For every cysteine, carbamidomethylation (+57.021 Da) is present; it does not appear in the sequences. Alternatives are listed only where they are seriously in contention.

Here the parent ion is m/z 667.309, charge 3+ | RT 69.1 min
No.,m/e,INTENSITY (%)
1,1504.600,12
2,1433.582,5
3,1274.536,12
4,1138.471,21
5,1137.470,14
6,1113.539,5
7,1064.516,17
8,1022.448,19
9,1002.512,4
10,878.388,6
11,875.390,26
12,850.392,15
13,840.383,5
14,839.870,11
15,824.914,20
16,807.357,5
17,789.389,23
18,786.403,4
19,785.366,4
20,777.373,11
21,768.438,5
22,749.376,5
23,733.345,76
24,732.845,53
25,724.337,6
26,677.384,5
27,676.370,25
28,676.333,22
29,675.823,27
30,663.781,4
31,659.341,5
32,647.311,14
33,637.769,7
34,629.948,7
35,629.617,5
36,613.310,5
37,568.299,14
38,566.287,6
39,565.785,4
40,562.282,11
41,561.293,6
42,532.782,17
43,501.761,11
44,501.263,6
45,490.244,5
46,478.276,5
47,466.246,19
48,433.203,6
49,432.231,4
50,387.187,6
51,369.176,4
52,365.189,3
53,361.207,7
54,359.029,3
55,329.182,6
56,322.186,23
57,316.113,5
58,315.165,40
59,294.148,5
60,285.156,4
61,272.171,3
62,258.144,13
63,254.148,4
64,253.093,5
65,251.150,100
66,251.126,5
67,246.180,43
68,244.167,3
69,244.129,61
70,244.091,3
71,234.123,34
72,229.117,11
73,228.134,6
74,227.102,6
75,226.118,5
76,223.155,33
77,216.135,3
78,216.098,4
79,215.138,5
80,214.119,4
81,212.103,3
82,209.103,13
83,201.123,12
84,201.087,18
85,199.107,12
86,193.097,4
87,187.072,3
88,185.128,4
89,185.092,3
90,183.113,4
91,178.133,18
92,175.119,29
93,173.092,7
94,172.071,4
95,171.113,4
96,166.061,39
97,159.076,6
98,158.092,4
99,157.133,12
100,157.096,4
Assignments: 246.180 y2 +VK, 361.207 y3 +D, 490.244 y4 +E, 561.293 y5 +A, 807.357 y7 +MD, 878.388 y8 +A, 1022.448 y10 +GS, 1137.470 y11 +D, 1274.536 y12 +H, 637.769 y12^2+, 839.870 y16^2+, 875.390 y17^2+ +A, 629.617 y18^3+ +H, 251.150 b2 +LH, 322.186 b3 +A, 478.276 b5 +GV, 432.231 b8^2+ +TFH, 223.155 a2, 216.098 internal-GSA, 228.134 internal-AGV, 258.144 internal-GVT, 316.113 internal-DAE, 329.182 internal-AGVT, 629.948 y18^3+ isotope
Best match: LHAGVTFHDGSAMDAEDVK
Match confidence: almost certain, 99%
Mods: none
Formula: C85H130N24O30S
Monoisotopic mass: 1998.9105 Da
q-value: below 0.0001
Protein: Peptide/opine/nickel uptake family ABC transporter, periplasmic substrate-binding protein (SPO0101, Q5LWP6)
Residues: 93-111
Species: Ruegeria pomeroyi
Measured neutral mass: 1998.905 Da
Residues whose order the peaks leave open: G4-V5, T6-F7, G10-S11, M13-D14, V18-K19

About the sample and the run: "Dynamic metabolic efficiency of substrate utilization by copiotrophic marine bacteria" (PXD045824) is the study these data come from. The study covers Alteromonas macleodii and Ruegeria pomeroyi DSS-3. Experimental condition: strain: DSS-3; material: cells; medium: acetate. Cleaved with trypsin. Tandem mass spectra were obtained on Orbitrap Fusion.